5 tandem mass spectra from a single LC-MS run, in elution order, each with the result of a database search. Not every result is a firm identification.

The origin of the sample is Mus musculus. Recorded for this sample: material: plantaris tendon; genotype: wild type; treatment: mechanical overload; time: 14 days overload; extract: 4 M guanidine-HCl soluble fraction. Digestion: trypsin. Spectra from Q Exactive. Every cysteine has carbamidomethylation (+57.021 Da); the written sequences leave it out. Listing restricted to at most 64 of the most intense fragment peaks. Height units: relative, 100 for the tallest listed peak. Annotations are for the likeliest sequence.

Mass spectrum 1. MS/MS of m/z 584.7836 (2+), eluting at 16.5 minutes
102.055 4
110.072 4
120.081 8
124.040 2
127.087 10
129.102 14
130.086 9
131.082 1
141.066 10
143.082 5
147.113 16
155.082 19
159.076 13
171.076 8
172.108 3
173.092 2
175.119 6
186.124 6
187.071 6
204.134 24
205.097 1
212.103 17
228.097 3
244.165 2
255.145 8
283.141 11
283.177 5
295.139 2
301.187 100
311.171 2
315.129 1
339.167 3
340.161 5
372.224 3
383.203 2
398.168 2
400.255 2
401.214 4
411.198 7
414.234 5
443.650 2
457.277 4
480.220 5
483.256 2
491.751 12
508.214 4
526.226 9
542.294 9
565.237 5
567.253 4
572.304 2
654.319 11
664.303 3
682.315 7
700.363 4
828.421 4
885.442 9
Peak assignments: y1 +K (147.113); y2 +G (204.134); y3 +P (301.187); y4 +V (400.255); y5 +G (457.277); y6 +D (572.304); y8 +GA (700.363); y10 +GA (828.421); y11 +G (885.442); y12^2 +P (491.751); b2 +GE (187.071); b5 +PGG (398.168); b7 +AG (526.226); y1-H2O (129.102); y1-NH3 (130.086); y2-H2O (186.124); y3-H2O (283.177); b7-H2O (508.214); a2 (159.076); int PG-CO (127.087); int PG (155.082); int PGG (212.103); int PGGA (283.141); int GVPG (311.171); int AGAD (315.129); int PGGAG (340.161); int PGGAGA (411.198); imm(E) (102.055)
Candidate: GEPGGAGADGVPGK
Probability correct: 99%

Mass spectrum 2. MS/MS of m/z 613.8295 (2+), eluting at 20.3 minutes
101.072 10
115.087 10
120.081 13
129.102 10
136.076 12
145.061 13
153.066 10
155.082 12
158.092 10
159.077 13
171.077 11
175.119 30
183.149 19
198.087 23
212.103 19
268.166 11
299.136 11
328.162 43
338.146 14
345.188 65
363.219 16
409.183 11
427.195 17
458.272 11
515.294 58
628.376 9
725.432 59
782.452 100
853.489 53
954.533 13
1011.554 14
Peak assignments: nothing assigned
Candidate: no confident match

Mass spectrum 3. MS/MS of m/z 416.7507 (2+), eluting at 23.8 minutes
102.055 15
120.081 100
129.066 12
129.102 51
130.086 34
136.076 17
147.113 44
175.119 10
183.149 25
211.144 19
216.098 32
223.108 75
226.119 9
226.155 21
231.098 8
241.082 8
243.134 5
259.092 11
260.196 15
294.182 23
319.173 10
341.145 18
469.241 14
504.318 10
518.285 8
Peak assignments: y1 +K (147.113); y2 +F (294.182); y4 +PI (504.318); b2 +TN (216.098); y1-H2O (129.102); y1-NH3 (130.086); int LP-CO (183.149); int LP (211.144); imm(F) (120.081)
Candidate: TNLPIFK
Probability correct: 70%
Runners-up: something unlisted (confidence 30%)

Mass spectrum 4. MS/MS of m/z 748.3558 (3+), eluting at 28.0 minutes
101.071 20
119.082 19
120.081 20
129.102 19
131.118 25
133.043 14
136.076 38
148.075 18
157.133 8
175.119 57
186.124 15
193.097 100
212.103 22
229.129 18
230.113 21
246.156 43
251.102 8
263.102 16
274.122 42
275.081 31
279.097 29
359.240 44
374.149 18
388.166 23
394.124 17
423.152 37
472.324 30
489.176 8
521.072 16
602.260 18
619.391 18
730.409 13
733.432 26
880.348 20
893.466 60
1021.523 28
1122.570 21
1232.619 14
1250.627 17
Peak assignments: y1 +R (175.119); y2 +A (246.156); y3 +L (359.240); y4 +I (472.324); y5 +F (619.391); y6 +N (733.432); y7 +C (893.466); y8 +Q (1021.523); y9 +T (1122.570); y11 +GA (1250.627); b2 +IC (274.122); b3 +N (388.166); b5 +VD (602.260); b7 +YD (880.348); y2-NH3 (229.129); y11-H2O (1232.619); int TQ-H2O (212.103); int TQ (230.113); int DY-CO (251.102); int CN (275.081); int DY (279.097); int CNV (374.149); int DYD (394.124); int CNVD (489.176); imm(Q) (101.071); imm(F) (120.081); imm(C(cam)) (133.043); imm(Y) (136.076)
Candidate: ICNVDYDIGATQCNFILAR
Probability correct: 99%

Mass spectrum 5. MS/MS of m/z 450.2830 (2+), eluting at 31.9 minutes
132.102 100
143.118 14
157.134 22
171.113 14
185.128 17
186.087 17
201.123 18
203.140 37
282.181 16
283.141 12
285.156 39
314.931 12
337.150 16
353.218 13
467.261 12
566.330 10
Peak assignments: y1 +L (132.102); b2 +LG (171.113); a2 (143.118)
Candidate: LGLLKENL
Probability correct: 90%